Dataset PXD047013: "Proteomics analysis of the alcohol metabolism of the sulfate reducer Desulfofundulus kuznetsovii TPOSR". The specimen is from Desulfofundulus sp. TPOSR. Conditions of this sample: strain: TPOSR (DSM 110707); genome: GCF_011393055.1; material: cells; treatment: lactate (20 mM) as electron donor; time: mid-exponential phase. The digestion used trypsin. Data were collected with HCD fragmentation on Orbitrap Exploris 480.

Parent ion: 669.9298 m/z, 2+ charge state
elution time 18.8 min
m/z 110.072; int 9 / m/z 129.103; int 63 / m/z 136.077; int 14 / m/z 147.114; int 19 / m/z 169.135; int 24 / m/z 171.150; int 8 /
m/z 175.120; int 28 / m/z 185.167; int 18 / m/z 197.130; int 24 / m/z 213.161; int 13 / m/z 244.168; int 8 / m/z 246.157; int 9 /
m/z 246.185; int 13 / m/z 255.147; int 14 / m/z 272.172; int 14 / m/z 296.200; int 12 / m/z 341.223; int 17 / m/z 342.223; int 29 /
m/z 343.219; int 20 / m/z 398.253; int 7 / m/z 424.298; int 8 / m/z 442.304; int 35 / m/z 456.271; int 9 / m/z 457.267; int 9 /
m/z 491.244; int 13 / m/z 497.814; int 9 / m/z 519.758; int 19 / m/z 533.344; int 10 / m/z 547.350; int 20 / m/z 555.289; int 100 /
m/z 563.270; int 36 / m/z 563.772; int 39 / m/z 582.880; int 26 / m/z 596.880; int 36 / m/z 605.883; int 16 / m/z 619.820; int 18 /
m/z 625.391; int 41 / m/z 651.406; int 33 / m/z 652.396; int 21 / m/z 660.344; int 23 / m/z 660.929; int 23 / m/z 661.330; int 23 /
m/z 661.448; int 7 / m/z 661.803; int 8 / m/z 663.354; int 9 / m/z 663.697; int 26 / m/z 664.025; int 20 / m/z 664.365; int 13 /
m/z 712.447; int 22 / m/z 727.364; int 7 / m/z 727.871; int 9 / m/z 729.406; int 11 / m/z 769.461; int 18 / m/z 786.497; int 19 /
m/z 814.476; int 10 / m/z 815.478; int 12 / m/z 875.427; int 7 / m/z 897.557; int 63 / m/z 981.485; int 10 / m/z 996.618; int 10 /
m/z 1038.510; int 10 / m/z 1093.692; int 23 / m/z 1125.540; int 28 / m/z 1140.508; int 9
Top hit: RLSELLGKPVVK (confident)
Modifications: none
Molecular formula: C61H111N17O16
Theoretical neutral mass: 1337.8395 Da
Precursor mass error: +4.2 ppm
Explained intensity: 30%
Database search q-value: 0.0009
Source protein: Phosphoglycerate kinase (pgk, A0A1M6C497)
Precursor neutral mass: 1337.845 Da
Order not fixed by the main ion series: R1-L6
Explained peaks: [(129.103, "y1-H2O"), (147.114, "y1"), (246.185, "y2"), (296.200, "internal-PVV"), (424.298, "y4-H2O"), (442.304, "y4"), (497.814, "b9^2+"), (547.350, "b10^2+"), (582.880, "y11-H2O^2+"), (596.880, "b11^2+"), (660.929, "precursor-H2O^2+"), (712.447, "b6"), (769.461, "b7"), (897.557, "b8"), (1093.692, "b10")]